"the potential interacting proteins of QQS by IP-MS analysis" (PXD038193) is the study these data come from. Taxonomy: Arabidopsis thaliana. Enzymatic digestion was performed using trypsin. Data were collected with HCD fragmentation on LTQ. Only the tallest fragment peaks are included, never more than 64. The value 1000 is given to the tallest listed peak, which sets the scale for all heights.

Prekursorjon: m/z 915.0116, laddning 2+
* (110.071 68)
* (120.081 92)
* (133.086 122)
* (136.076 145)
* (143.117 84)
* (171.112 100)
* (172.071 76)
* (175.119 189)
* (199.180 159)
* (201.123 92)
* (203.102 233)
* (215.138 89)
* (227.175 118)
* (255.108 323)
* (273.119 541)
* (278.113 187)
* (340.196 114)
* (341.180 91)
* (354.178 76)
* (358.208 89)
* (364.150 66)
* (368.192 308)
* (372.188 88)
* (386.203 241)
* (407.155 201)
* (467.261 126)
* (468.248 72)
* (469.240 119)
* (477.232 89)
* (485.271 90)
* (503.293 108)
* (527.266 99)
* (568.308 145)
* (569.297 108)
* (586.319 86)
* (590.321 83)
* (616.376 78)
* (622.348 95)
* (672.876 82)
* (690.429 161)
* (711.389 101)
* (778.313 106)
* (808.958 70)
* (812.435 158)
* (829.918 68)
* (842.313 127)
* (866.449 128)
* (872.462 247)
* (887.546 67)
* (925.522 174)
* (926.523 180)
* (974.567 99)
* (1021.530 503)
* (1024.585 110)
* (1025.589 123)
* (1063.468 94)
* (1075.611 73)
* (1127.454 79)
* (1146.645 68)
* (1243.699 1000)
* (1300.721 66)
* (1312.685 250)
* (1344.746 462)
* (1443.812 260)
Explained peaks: int(LG-CO) at 143.117, int(LG) at 171.112, b2 at 172.071, y1 at 175.119, int(IL-CO) at 199.180, int(VT) at 201.123, int(TI) at 215.138, int(IL) at 227.175, b3-H2O at 255.108, b3 at 273.119, a4 at 358.208, b4-H2O at 368.192, b4 at 386.203, b5-H2O at 467.261, b5-NH3 at 468.248, b5 at 485.271, y5 at 503.293, b6-H2O at 568.308, b6-NH3 at 569.297, b6 at 586.319, y6 at 616.376, y13++ at 622.348, y14++ at 672.876, y10 at 974.567, y11 at 1075.611, y12 at 1146.645, y13 at 1243.699, y14 at 1344.746, y15 at 1443.812
Top candidate: GNTIVTPATSGTILGGITR
ID confidence: 0.99
PTMs: none
Chemical formula: C78H137N23O27
Calculated mass: 1828.0054 Da
Mass error: +1.8 ppm
Intensity explained: 53%
Bonds covered: 11 of 18
Precursor neutral mass: 1828.009 Da
Stretches of unproven order: G1-N2, S10-I13, G15-T18